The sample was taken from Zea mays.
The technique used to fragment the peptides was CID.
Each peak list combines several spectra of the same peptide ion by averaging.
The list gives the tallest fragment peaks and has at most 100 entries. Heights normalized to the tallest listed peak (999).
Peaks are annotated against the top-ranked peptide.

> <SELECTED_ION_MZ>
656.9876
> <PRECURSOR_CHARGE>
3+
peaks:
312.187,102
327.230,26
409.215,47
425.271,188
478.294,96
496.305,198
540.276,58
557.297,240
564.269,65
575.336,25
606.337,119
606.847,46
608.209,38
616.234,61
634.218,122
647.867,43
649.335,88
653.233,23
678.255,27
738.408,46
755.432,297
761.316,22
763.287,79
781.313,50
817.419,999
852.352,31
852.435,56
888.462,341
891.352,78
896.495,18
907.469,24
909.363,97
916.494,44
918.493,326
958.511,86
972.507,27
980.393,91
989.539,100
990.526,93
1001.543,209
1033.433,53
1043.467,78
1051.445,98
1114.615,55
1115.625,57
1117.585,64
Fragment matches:
* 540.276 = y5-NH3
* 557.297 = y5
* 616.234 = b6-H2O
* 738.408 = y7-NH3
* 755.432 = y7
* 763.287 = b7-H2O
* 781.313 = b7
* 852.352 = b8
* 891.352 = b9-H2O
* 909.363 = b9
* 918.493 = y8
* 972.507 = y9-NH3
* 980.393 = b10
* 989.539 = y9
* 990.526 = y9 iso1
* 1033.433 = b11-H2O
* 1051.445 = b11
* 1117.585 = y11
Putative peptide: SIGTC[+57.0215]DFAGAAYVVNQAPK
Match confidence: 90%
Mods: carbamidomethylation on C5
Formula: C86H133N23O28S
Calculated monoisotopic mass: 1967.9411 Da
Bonds covered: 7 of 18